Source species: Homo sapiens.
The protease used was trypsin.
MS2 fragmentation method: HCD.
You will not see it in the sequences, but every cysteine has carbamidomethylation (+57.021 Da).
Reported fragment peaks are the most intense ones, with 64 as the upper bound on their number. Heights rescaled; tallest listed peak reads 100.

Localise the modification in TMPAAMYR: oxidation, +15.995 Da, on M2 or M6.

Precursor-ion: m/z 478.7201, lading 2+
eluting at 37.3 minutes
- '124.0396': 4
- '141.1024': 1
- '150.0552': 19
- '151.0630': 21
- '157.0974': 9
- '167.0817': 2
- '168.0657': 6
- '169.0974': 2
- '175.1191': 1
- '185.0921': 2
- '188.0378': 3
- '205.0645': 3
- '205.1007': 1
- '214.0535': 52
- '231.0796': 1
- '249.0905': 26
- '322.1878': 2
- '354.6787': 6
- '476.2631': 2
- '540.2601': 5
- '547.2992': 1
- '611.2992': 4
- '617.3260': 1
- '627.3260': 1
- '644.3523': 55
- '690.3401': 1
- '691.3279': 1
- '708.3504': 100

TM[Oxidation]PAAMYR, modified at M2. When tested against b2 at 249.0905, y6++ at 354.6787 and y6 at 708.3504, the placement at M2 holds and the placement at M6 does not.

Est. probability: 99%
Ion assignments: 141.1024 -> int(PA-CO); 169.0974 -> int(PA); 175.1191 -> y1; 185.0921 -> b2-CH4SO; 231.0796 -> b2-H2O; 249.0905 -> b2; 354.6787 -> y6++; 540.2601 -> y4; 611.2992 -> y5; 691.3279 -> y6-NH3; 708.3504 -> y6